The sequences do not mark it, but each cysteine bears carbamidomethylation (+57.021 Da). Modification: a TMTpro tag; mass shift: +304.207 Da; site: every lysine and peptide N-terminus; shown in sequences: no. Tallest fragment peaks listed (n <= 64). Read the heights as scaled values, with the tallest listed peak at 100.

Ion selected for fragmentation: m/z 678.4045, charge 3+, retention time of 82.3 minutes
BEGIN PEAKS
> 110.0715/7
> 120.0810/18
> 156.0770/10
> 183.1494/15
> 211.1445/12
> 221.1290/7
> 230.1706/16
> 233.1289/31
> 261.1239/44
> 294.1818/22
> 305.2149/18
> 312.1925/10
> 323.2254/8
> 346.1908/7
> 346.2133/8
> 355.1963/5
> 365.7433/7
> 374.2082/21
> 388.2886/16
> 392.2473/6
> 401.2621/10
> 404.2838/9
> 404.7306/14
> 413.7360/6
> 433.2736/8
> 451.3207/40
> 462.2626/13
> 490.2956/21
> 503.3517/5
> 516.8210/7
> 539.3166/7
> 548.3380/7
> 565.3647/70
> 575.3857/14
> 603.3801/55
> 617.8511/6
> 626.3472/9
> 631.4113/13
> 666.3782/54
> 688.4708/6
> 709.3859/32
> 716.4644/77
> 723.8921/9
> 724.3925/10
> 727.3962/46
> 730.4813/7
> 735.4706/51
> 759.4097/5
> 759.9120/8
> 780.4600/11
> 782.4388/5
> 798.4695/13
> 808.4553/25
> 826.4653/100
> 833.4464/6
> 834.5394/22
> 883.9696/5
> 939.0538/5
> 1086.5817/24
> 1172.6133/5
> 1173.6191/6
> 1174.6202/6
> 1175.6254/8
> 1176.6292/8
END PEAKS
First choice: SFSTVPYIVGINK
ID confidence: 99%
Formula: C83[13C]14H155N17[15N]4O25 | Theoretical neutral mass: 2032.1854 Da | Bond coverage: 10 of 12 | Organism: Mus musculus | Neutral mass: 2032.192 Da
Assignments: 451.3207 (y1) | 565.3647 (y2) | 735.4706 (y4) | 834.5394 (y5) | 392.2473 (b1) | 539.3166 (b2) | 626.3472 (b3) | 727.3962 (b4) | 826.4653 (b5) | 1086.5817 (b7) | 548.3380 (y2-NH3) | 709.3859 (b4-H2O) | 808.4553 (b5-H2O) | 798.4695 (a5) | 374.2082 (internal-PYI) | 120.0810 (imm. F) | 305.2149 (tag ion)

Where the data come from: Organism: Mus musculus. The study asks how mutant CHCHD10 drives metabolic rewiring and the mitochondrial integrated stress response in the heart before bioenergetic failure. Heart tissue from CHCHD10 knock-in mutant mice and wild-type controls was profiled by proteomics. The protease used was trypsin. The spectra come from Orbitrap Fusion Lumos, and fragmentation was by HCD.